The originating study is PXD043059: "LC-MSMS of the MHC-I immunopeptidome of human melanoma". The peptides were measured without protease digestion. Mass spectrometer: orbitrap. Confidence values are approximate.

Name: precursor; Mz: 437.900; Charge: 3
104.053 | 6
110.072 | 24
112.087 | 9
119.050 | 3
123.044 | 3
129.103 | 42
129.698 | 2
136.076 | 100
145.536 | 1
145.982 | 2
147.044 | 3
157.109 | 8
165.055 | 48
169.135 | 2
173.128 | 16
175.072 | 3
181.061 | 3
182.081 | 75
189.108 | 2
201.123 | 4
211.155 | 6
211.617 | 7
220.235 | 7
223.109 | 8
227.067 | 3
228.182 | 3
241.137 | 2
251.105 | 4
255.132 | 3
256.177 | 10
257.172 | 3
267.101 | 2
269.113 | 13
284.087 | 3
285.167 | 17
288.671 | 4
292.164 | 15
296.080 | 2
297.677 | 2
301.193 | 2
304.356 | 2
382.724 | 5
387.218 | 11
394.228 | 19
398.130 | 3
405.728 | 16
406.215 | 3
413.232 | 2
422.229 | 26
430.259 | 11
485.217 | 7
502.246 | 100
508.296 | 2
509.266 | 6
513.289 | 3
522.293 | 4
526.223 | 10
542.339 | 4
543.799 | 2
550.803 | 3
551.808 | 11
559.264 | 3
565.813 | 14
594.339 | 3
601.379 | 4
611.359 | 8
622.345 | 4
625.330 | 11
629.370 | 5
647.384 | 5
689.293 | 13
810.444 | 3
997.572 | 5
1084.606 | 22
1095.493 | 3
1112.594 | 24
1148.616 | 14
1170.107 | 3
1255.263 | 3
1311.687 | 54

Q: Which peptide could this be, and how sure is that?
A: RVMDGKRISSY
Confidence: near certain
Other contenders: none close

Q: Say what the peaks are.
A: 136.08 imm. Y, 502.25 b4, 182.08 y1, 1311.69 precursor, 422.23 b7^2+, 1112.59 b10-H2O, 173.13 internal IS-CO, 405.73 y7^2+, 565.81 b10^2+, 269.11 y2, 387.22 b3, 625.33 y5, 256.18 b2, 112.09 imm. R-NH3, 485.22 b4-NH3, 104.05 imm. M, 251.11 y2-H2O, 522.29 b9^2+, 201.12 internal IS, 228.18 a2, 559.26 b5, 810.44 y7, 175.07 internal SS, 513.29 b9-H2O^2+, 413.23 b7-H2O^2+